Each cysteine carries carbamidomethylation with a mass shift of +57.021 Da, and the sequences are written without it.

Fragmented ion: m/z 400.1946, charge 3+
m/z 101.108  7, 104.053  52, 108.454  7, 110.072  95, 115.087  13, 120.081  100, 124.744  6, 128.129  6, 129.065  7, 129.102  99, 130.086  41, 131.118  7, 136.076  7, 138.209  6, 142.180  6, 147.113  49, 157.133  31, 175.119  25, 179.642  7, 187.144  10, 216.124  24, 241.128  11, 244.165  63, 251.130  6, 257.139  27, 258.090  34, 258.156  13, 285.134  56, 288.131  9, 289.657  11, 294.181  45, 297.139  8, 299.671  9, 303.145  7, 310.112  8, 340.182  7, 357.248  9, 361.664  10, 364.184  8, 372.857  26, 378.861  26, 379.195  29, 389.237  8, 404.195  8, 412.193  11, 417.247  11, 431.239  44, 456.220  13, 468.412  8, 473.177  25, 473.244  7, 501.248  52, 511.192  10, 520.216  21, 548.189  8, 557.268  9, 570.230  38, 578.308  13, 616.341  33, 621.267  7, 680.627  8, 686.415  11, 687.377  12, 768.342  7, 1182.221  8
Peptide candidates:
  TRM[Oxidation]DTFHFK [99%]
Formula: C53H79N15O15S | Calculated mass: 1197.5601 Da | Explained intensity: 52% | Cleavages seen: 6 of 8 | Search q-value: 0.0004 | Measured neutral mass: 1197.562 Da | Order taken from the database: T1-R2, M3-D4
Ions assigned:
imm. K 101.108
imm. M 104.053
imm. H 110.072
imm. F 120.081
y1-18 129.102
y1-17 130.086
y1 147.113
y3(2+) 216.124
b2-17 241.128
b2 258.156
y4(2+) 289.657
y2 294.181
y5(2+) 340.182
precursor-64(3+) 378.861
precursor-64(3+) 13C 379.195
y3 431.239
b4-64 456.220
b4 520.216
b5-64 557.268
y4 578.308
b5 621.267
b6 768.342
Apparently also in the isolation window: YHGDPMPCPK [z=3] - y2 244.165, y3 404.195, b4 473.177, y4 501.248, b5 570.230

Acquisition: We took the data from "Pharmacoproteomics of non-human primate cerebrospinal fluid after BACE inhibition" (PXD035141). Species sampled: Macaca mulatta. The sample: material: cerebrospinal fluid. enzyme=trypsin. Instrument: Q Exactive; fragmentation: HCD.